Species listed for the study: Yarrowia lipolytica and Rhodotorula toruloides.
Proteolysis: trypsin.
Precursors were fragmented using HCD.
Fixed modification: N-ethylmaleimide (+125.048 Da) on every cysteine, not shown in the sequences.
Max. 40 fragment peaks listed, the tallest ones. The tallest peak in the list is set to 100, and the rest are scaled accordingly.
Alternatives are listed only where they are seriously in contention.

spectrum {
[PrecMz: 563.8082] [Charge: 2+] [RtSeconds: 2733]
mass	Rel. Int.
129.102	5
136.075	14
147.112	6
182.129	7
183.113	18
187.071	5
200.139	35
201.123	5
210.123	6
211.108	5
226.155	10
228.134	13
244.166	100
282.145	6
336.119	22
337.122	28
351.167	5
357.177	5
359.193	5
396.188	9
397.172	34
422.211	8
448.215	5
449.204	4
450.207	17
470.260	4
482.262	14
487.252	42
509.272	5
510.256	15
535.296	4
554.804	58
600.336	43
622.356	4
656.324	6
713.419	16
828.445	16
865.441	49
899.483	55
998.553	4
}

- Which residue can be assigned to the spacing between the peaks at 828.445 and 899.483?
  The gap equals 71.038 and corresponds to alanine (A), which has a residue mass of 71.037.

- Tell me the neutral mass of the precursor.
  In daltons, 1125.602, from (m/z − 1.00728) × 2.

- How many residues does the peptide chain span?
  Residue count: 11.

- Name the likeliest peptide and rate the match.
  QVADIIGADPK
Match confidence: confident

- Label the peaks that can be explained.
  129.102 is y1-18; 147.112 is y1; 187.071 is int(AD); 200.139 is a2; 210.123 is b2-18; 211.108 is b2-17; 226.155 is y2-18; 228.134 is b2; 244.166 is y2; 282.145 is b3-17; 357.177 is int(IGAD); 359.193 is y3; 396.188 is b4-18; 397.172 is b4-17; 487.252 is y5; 509.272 is b5-18; 510.256 is b5-17; 554.804 is p-18^2; 600.336 is y6; 622.356 is b6-18; 713.419 is y7; 828.445 is y8; 865.441 is b9-18; 899.483 is y9; 998.553 is y10

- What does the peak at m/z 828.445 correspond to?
  The peak at m/z 828.445 is the ion y8, which here means the last 8 residues (DIIGADPK), charge 1+.